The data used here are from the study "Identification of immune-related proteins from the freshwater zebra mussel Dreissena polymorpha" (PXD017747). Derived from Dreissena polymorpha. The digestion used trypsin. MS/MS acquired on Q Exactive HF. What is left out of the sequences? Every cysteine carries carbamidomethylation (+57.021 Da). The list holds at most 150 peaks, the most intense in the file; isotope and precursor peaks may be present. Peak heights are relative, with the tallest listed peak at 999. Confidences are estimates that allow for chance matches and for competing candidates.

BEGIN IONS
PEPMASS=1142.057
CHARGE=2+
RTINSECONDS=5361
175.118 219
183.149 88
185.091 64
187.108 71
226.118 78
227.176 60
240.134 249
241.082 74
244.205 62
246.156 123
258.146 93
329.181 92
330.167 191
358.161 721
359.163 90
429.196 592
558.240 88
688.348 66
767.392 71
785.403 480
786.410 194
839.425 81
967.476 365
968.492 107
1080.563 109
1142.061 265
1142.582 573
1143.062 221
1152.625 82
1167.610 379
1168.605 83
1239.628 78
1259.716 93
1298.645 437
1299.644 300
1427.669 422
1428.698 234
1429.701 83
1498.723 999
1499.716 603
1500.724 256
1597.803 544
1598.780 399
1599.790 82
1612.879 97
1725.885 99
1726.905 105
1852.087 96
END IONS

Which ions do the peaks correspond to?
175.118 (y_1), 240.134 (int EK-H2O), 241.082 (b_2-H2O), 246.156 (y_2), 258.146 (int EK), 329.181 (int AEK), 330.167 (a_3), 358.161 (b_3), 359.163 (b_3+i), 429.196 (b_4), 558.240 (b_5), 767.392 (b_7-H2O), 785.403 (b_7), 786.410 (b_7+i), 839.425 (y_7), 967.476 (y_9), 1080.563 (y_10), 1142.061 (prec^2), 1167.610 (y_11), 1168.605 (y_11+i), 1298.645 (y_12), 1299.644 (y_12+i), 1427.669 (y_13), 1498.723 (y_14), 1499.716 (y_14+i), 1500.724 (y_14+2i), 1597.803 (y_15), 1725.885 (y_16)

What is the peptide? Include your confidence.
[Acetyl]-TDVAEKVAEMSLGALYTSEAR
Estimated confidence: fairly high, 90%

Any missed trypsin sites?
After K6; 1 in total.

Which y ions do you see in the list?
y1, y2, y7, y9, y10, y11, y12, y13, y14, y15 and y16.